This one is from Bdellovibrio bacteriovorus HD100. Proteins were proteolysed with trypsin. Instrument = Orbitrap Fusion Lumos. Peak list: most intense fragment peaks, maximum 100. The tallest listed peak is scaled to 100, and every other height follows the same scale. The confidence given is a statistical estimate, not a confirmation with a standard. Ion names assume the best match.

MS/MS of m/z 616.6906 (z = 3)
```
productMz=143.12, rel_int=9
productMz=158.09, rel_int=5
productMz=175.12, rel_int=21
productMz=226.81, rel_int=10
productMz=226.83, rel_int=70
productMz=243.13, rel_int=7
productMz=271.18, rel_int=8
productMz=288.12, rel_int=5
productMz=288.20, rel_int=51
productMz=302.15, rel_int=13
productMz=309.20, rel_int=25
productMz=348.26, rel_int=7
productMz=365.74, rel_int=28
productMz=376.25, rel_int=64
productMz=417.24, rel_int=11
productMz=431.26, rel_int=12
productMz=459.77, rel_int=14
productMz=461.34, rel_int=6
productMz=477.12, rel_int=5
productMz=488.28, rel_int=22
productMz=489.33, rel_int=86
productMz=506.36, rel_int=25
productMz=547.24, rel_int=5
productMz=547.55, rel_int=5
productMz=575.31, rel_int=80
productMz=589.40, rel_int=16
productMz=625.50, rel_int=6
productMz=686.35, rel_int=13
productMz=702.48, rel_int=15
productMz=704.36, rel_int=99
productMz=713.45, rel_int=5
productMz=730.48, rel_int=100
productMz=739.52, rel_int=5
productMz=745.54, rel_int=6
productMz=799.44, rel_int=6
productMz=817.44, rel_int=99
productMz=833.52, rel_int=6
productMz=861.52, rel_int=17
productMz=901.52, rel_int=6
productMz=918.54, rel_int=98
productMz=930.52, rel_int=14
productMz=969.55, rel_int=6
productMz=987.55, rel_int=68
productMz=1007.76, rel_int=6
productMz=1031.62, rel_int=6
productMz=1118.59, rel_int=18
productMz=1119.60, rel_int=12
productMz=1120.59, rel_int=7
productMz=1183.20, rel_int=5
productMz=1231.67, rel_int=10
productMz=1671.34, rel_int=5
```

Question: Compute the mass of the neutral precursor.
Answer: Neutral mass: 1847.050 Da; formula: (m/z − 1.00728) × 3.

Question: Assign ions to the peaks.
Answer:
y1 +R 175.12
y2 +L 288.20
y3 +E 417.24
y4 +A 488.28
y5 +S 575.31
y6 +E 704.36
y7 +L 817.44
y8 +I 930.52
y9 +G 987.55
y10 +M 1118.59
y11 +L 1231.67
b1 +[+304.2071]-A 376.25
b2 +L 489.33
b4 +QL 730.48
b5 +M 861.52
b6 +G 918.54
b7 +I 1031.62
y1-NH3 158.09
y2-NH3 271.18
y6-H2O 686.35
y7-H2O 799.44
b4-NH3 713.45
b6-NH3 901.52
a1 348.26
a2 461.34
a3 589.40
a4 702.48
a5 833.52
LE internal 243.13
ESA internal 288.12
LMG internal 302.15

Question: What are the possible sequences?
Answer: [+304.2071]-ALQLMGILESAELR (confident, 99%)

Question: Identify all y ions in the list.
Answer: y1, y2, y3, y4, y5, y6, y7, y8, y9, y10 and y11.